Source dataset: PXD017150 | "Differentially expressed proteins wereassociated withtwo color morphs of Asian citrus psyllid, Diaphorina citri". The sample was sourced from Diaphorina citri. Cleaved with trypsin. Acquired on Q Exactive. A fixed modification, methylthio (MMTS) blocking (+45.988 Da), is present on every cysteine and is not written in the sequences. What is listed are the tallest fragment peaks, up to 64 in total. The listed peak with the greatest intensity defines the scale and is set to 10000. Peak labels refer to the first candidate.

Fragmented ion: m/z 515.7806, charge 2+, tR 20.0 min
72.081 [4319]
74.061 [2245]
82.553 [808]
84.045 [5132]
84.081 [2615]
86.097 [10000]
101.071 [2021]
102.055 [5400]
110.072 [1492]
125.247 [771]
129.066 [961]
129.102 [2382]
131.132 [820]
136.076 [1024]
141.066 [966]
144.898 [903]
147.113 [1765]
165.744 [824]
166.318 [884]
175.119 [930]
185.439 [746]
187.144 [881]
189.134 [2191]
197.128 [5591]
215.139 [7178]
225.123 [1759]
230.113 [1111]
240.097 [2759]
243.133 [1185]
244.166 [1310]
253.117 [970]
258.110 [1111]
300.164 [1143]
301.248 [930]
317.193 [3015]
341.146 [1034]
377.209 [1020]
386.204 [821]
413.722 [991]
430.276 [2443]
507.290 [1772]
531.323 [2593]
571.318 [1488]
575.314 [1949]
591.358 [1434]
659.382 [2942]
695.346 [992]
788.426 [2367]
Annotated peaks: 86.097 is imm(L/I), 215.139 is a2, 102.055 is a1, 84.045 is imm(E-H2O), 317.193 is y2, 659.382 is y5, 240.097 is EQ-H2O internal, 531.323 is y4, 430.276 is y3, 788.426 is y6, 74.061 is imm(T), 189.134 is y1, 101.071 is imm(Q), 225.123 is b2-H2O, 243.133 is b2, 300.164 is y2-NH3, 230.113 is QT internal, 258.110 is EQ internal, 386.204 is y6-NH3++
Candidates: {"ELEQTIQR[+14.0157]": 0.90}
Modifications: methylation on R8
Formula: C43H75N13O16
Theoretical neutral mass: 1029.5455 Da
Observed mass: 1029.547 Da